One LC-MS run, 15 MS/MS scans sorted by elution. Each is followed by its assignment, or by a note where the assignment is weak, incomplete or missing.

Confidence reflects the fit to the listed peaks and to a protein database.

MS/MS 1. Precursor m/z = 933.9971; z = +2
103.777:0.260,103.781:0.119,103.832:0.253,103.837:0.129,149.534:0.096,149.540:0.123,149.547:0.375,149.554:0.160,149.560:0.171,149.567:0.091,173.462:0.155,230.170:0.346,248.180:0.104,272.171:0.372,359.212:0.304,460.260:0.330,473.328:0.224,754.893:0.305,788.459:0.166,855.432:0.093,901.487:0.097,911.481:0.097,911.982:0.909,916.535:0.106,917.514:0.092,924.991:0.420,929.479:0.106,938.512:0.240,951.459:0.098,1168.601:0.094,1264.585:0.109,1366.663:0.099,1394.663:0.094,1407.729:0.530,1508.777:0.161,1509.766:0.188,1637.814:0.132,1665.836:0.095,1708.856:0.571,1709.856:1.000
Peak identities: 230.170 is cleaved tag, 359.212 is b1, 460.260 is b2, 473.328 is y2, 754.893 is y13++, 916.535 is y7, 924.991 is prec-H2O++, 951.459 is b7, 1168.601 is y9, 1366.663 is a12, 1394.663 is b12, 1407.729 is y12, 1508.777 is y13
Top hit: [TMT6plex]-ETPAATEAPSSTPK[TMT6plex] and a sodium ion in place of a proton (+21.982 Da), position not fixed by the fragments (prob. 0.40)

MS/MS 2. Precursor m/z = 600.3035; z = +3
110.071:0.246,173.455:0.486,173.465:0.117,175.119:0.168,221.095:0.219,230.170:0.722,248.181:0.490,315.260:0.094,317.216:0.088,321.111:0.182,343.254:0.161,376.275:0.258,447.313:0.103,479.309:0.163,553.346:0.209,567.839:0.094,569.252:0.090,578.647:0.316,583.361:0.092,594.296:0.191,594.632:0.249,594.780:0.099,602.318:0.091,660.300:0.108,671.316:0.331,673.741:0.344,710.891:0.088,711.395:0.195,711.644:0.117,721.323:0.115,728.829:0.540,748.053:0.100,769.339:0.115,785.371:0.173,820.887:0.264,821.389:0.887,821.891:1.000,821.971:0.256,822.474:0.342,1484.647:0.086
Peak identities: 110.071 is Imm-H, 230.170 is cleaved tag, 315.260 is a1, 343.254 is b1, 376.275 is y1, 447.313 is y2, 569.252 is b8++, 583.361 is a3, 594.296 is prec-H2O+++, 594.632 is prec-NH3+++, 594.780 is y9++, 660.300 is y10++, 728.829 is y11++
Top hit: [TMT6plex]-IHMGSC[Carbamidomethyl]AENTAK[TMT6plex] with a sodium ion in place of a proton (+21.982 Da); the site is not settled (prob. 0.90)

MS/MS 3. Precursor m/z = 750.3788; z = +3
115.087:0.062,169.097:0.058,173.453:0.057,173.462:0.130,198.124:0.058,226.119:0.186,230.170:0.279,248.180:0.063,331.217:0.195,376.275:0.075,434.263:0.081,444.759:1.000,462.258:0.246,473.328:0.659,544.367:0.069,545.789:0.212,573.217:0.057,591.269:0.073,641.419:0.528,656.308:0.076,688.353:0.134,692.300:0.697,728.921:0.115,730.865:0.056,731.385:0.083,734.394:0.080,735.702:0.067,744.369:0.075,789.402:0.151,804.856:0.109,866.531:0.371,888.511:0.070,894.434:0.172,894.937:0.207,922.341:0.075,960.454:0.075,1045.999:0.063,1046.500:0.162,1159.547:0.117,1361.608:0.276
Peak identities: none
Top hit: unidentified

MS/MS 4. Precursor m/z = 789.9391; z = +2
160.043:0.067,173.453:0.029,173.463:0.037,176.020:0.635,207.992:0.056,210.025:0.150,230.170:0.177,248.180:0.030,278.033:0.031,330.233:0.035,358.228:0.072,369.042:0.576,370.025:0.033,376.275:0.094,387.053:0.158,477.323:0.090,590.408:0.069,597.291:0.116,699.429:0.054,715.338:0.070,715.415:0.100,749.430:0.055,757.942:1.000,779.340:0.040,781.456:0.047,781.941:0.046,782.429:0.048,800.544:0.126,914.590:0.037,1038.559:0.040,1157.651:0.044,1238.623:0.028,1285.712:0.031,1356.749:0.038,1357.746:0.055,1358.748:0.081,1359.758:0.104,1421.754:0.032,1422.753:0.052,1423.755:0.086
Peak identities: 230.170 is cleaved tag, 330.233 is a1, 358.228 is b1, 376.275 is y1, 477.323 is y2, 590.408 is y3, 715.338 is b4-CH4SO, 757.942 is prec-CH4SO++, 779.340 is b4, 800.544 is y5, 914.590 is y6, 1038.559 is b7-CH4SO, 1157.651 is y8-CH4SO
Top hit: [TMT6plex]-QM[Oxidation]C[Carbamidomethyl]NPIITK[TMT6plex] (prob. 0.85)
Mass error: -2.4 ppm
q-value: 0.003
Order not shown by the fragments: M2-C3, P5-I6

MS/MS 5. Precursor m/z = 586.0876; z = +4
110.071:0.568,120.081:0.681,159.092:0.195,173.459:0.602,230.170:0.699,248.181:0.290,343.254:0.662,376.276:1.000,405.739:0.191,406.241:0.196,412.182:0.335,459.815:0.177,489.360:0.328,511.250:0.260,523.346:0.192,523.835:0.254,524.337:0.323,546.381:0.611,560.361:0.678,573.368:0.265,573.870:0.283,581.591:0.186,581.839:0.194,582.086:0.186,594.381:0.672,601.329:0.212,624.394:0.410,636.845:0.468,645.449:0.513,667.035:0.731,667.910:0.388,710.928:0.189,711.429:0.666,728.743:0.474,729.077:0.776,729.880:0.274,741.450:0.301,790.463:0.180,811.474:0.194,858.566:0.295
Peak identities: none
Top hit: not identified

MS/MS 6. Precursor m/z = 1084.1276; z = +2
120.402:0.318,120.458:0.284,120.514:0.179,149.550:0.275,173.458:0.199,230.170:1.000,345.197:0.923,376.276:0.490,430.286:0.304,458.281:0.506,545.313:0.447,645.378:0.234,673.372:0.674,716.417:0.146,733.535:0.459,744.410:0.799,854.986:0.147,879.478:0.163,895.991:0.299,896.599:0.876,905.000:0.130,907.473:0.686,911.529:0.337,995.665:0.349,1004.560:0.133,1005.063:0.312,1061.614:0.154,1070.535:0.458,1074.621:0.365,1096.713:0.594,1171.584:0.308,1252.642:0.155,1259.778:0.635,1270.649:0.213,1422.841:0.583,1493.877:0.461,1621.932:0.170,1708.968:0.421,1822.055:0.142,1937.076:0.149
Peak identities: 230.170 is cleaved tag, 345.197 is b1, 376.276 is y1, 430.286 is a2, 458.281 is b2, 545.313 is b3, 645.378 is a4, 673.372 is b4, 716.417 is a5, 733.535 is y2, 744.410 is b5, 854.986 is y10++, 879.478 is a6, 895.991 is b11++, 896.599 is y3, 907.473 is b6, 911.529 is y11++, 995.665 is y4, 1070.535 is b7, 1074.621 is prec-H2O++, 1096.713 is y5, 1171.584 is b8, 1252.642 is b9-H2O, 1259.778 is y6, 1270.649 is b9, 1422.841 is y7, 1493.877 is y8, 1621.932 is y9, 1708.968 is y10, 1822.055 is y11
Top hit: [TMT6plex]-DISQAYYTVYK[TMT6plex]K[TMT6plex] picked at isotope +1 (prob. 0.99)
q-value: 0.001
Order not shown by the fragments: none

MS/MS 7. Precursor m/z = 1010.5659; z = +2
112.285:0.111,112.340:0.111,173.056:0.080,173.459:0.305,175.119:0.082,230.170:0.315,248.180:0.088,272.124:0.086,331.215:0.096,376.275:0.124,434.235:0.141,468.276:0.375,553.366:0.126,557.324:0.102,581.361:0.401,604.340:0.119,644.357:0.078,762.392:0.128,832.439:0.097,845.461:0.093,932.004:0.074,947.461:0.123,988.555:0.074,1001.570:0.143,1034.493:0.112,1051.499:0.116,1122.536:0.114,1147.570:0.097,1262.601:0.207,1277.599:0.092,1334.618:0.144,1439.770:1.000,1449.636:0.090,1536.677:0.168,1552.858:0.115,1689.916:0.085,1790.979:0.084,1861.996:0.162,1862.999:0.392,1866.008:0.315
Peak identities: 230.170 is cleaved tag, 272.124 is int. AEA, 331.215 is b1, 376.275 is y1, 468.276 is b2, 553.366 is a3, 581.361 is b3, 845.461 is y13++, 1439.770 is y11, 1552.858 is y12, 1689.916 is y13
Top hit: [TMT6plex]-THLPGFVEQAEALK[TMT6plex] plus a sodium ion in place of a proton (+21.982 Da), site not determined (prob. 0.40)

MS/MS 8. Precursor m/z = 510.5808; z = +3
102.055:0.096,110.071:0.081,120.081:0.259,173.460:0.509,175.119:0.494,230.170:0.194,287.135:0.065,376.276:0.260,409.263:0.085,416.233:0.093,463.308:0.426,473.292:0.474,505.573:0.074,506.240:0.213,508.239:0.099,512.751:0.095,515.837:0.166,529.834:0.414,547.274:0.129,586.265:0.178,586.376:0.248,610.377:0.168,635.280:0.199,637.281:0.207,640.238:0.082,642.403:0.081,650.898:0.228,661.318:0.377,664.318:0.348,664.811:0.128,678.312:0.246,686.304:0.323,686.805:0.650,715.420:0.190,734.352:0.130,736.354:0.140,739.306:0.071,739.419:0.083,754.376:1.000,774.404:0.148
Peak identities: 102.055 is Imm-E, 175.119 is y1, 230.170 is cleaved tag, 287.135 is y2-NH3, 416.233 is b2, 506.240 is y4, 547.274 is b3, 586.265 is y10++, 640.238 is y5-NH3, 661.318 is b4, 739.306 is y6-NH3, 774.404 is b5
Top hit: [TMT6plex]-EGMNIVEAMER + a sodium ion in place of a proton (+21.982 Da) (site open) (prob. 0.90)

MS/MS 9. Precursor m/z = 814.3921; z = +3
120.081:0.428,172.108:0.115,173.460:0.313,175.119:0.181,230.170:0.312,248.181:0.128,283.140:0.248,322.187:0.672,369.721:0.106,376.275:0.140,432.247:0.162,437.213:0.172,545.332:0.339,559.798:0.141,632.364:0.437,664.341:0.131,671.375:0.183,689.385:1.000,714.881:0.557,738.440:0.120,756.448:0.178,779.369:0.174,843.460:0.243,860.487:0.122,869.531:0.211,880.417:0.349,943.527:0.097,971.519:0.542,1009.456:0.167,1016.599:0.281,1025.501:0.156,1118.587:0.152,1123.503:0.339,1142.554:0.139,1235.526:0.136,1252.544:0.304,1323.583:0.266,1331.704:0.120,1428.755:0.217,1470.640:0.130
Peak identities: 120.081 is Imm-F, 175.119 is y1, 230.170 is cleaved tag, 283.140 is int. PGQ, 322.187 is y2, 432.247 is b2, 437.213 is y3, 545.332 is b3, 632.364 is b4, 671.375 is b5-H2O, 689.385 is b5, 779.369 is y6, 843.460 is b7, 880.417 is y7, 943.527 is a8, 971.519 is b8, 1009.456 is y8, 1118.587 is b9, 1123.503 is y9, 1235.526 is y10-NH3, 1252.544 is y10, 1323.583 is y11, 1470.640 is y12
Top hit: [TMT6plex]-AMLSGPGQFAENETNEVN[Deamidated]FR (prob. 0.65); [TMT6plex]-AMLSGPGQFAENETN[Deamidated]EVNFR (prob. 0.35)

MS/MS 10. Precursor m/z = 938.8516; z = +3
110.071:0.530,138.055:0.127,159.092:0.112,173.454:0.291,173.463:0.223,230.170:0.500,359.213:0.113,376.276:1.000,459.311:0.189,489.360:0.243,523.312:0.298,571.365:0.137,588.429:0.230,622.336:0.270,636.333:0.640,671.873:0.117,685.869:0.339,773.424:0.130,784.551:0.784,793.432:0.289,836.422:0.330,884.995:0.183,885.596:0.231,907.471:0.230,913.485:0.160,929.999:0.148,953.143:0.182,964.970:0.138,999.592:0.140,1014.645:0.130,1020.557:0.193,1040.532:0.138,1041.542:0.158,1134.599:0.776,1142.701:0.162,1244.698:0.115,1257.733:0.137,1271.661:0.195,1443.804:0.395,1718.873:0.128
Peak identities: 110.071 is Imm-H, 159.092 is Imm-W, 230.170 is cleaved tag, 376.276 is y1, 489.360 is y2, 588.429 is y3, 636.333 is b10++, 685.869 is b11++, 784.551 is y5, 793.432 is b5, 836.422 is b13++, 885.596 is y6, 907.471 is b7, 964.970 is b15++, 1014.645 is y7, 1020.557 is b8, 1134.599 is b9, 1142.701 is y8, 1257.733 is y9, 1271.661 is b10, 1443.804 is y10
Top hit: [TMT6plex]-AYITDGGLNHVWDQETPVVLK[TMT6plex] picked at isotope +1 (prob. 0.99)
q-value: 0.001
Order not shown by the fragments: A1-D5, P17-V18

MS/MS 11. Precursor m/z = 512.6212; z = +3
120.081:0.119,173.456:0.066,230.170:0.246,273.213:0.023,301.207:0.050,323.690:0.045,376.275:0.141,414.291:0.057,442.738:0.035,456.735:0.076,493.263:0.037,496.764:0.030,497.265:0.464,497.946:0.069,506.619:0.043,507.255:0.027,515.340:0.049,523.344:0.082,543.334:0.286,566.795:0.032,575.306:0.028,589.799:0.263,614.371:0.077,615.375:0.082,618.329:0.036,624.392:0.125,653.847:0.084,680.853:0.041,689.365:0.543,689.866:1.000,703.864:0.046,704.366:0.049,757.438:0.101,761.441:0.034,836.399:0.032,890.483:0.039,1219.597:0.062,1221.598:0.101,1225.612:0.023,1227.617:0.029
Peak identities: 120.081 is Imm-F, 230.170 is cleaved tag, 273.213 is a1, 301.207 is b1, 376.275 is y1, 414.291 is b2, 497.265 is y6++, 506.619 is prec-H2O+++, 515.340 is a3, 523.344 is y2, 543.334 is b3, 614.371 is b4, 618.329 is y8++, 624.392 is y3, 761.441 is b5
Top hit: [TMT6plex]-ALEAFETFK[TMT6plex] plus a sodium ion in place of a proton (+21.982 Da), site not determined (prob. 0.90)

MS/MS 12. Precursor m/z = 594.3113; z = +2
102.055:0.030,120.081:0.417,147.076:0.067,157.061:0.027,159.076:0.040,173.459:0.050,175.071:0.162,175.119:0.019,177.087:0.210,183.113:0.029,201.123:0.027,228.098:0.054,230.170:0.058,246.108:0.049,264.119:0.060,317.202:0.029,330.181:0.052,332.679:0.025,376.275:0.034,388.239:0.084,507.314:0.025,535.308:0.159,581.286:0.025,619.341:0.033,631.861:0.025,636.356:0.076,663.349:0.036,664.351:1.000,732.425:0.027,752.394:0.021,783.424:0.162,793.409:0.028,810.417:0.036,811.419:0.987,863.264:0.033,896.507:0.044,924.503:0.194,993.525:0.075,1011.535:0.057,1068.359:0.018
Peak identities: 102.055 is Imm-E, 120.081 is Imm-F, 147.076 is int. SS-CO, 157.061 is int. SS-H2O, 159.076 is y2-H2O, 175.071 is int. SS, 177.087 is y2, 183.113 is int. LS-H2O, 201.123 is int. LS, 230.170 is cleaved tag, 246.108 is y3-H2O, 264.119 is y3, 317.202 is b1, 388.239 is b2, 507.314 is a3, 535.308 is b3, 636.356 is a4, 664.351 is b4, 783.424 is a5, 793.409 is b5-H2O, 811.419 is b5, 896.507 is a6, 924.503 is b6, 993.525 is b7-H2O, 1011.535 is b7
Top hit: [TMT6plex]-SAFEFLSSA (prob. 0.99)
Mass error: +0.6 ppm
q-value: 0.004
Order not shown by the fragments: S8-A9

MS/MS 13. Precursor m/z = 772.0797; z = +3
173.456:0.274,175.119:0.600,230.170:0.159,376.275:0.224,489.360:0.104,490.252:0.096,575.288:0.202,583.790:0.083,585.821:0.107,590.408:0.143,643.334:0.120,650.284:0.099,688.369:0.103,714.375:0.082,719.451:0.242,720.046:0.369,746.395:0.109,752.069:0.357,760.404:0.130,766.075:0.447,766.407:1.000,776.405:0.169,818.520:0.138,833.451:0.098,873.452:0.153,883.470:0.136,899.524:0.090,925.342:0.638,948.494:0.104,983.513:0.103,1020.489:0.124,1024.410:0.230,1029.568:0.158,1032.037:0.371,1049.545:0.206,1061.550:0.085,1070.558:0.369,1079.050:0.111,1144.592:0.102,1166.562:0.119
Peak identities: none
Top hit: no reliable match

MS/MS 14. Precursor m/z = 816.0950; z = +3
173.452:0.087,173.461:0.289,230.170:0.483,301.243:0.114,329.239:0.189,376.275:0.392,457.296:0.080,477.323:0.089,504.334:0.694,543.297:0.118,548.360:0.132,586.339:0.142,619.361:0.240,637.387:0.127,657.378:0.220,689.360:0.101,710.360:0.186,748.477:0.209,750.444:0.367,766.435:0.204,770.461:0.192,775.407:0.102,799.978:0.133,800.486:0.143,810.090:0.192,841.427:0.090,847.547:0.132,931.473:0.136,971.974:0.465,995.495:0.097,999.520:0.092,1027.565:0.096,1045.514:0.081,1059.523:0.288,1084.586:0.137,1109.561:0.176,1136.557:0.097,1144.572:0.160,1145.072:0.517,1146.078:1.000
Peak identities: none
Top hit: none found

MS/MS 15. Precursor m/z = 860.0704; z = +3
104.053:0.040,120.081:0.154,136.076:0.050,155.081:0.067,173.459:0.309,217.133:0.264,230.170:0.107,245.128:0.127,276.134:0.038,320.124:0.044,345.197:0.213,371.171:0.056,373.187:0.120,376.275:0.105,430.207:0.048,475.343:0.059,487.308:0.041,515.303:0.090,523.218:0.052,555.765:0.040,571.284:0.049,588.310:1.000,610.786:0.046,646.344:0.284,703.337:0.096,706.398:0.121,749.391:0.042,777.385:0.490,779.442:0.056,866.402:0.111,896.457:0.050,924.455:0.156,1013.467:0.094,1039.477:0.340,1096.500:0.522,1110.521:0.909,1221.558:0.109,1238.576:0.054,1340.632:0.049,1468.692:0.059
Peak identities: 104.053 is Imm-M, 120.081 is Imm-F, 136.076 is Imm-Y, 155.081 is int. GP, 217.133 is int. PF-CO, 230.170 is cleaved tag, 245.128 is int. PF, 276.134 is int. FQ, 320.124 is int. FDG, 345.197 is b1, 373.187 is int. PFQ, 430.207 is int. GPFQ, 487.308 is a3, 515.303 is b3, 523.218 is int. PFYD, 555.765 is y9++, 571.284 is y5-NH3, 588.310 is y5, 610.786 is y10-H2O++, 646.344 is b4, 703.337 is y6, 749.391 is a5, 777.385 is b5, 866.402 is y7, 896.457 is a6, 924.455 is b6, 1013.467 is y8, 1039.477 is b7, 1096.500 is b8, 1110.521 is y9, 1221.558 is y10-NH3, 1238.576 is y10, 1340.632 is b10, 1468.692 is b11
Top hit: [TMT6plex]-N[Deamidated]GIMMFDGPFQPFYDPSTQR (prob. 0.99)
Mass error: +0.9 ppm
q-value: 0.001
Order not shown by the fragments: G2-I3, P9-F10, P16-R20

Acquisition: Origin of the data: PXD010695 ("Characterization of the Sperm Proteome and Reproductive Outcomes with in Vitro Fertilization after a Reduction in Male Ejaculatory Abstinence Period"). The biological source of the sample is Homo sapiens. Recorded for this sample: material: sperm from semen; clinical group: normal. Enzyme: trypsin. Instrument and fragmentation method: Orbitrap Fusion, HCD.